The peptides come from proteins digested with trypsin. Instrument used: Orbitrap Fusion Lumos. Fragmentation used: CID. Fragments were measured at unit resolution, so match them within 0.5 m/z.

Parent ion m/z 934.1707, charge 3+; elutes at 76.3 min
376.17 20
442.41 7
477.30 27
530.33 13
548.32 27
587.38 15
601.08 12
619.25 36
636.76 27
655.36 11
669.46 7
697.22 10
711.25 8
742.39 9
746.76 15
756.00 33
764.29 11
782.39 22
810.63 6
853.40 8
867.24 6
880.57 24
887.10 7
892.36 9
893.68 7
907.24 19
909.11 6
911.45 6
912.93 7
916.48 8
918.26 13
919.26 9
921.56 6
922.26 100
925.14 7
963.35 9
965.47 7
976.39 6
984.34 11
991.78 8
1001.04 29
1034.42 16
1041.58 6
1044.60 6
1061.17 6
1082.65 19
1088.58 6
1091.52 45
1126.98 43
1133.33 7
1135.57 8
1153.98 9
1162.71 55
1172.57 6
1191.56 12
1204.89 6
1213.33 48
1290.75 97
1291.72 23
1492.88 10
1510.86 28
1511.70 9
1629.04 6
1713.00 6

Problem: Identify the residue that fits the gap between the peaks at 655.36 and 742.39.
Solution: A difference of 87.03 is observed; it matches serine (S), residue mass 87.03.

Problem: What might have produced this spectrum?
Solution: [TMT6plex]-LVNVSSM[Oxidation]GGTVPLQMTSAYAATK[TMT6plex] 0.99

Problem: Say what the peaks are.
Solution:
| m/z | ion |
|---|---|
| 922.26 | b16-H2O++ |
| 1290.75 | b11 |
| 1162.71 | b21++ |
| 1213.33 | b22++ |
| 1091.52 | b19++ |
| 1126.98 | b20++ |
| 619.25 | y4 |
| 756.00 | y12++ |
| 1001.04 | b18-H2O++ |
| 1510.86 | y12 |
| 548.32 | y3 |
| 477.30 | y2 |
| 636.76 | b11-H2O++ |
| 880.57 | b15++ |
| 1291.72 | b11 M+1 |
| 782.39 | y5 |
| 376.17 | y1 |
| 1082.65 | b19-H2O++ |
| 530.33 | y3-H2O |
| 1191.56 | b10 |
| 655.36 | b4 |
| 764.29 | y5-H2O |
| 742.39 | b5 |
| 1511.70 | y12 M+1 |
| 853.40 | y6 |
| 912.93 | y16++ |
| 965.47 | b17-H2O++ |
| 442.41 | b2 |
| 1172.57 | y9 |
| 976.39 | b7 |
| 1629.04 | b14 |
| 1041.58 | y8 |

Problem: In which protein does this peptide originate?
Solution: Estradiol 17-beta-dehydrogenase 2 (Hsd17b2, P51658), residues 215 to 237.

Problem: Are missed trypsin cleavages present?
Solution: None present.

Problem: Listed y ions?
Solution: y1, y2, y3, y4, y5, y6, y8, y9, y12 and y16.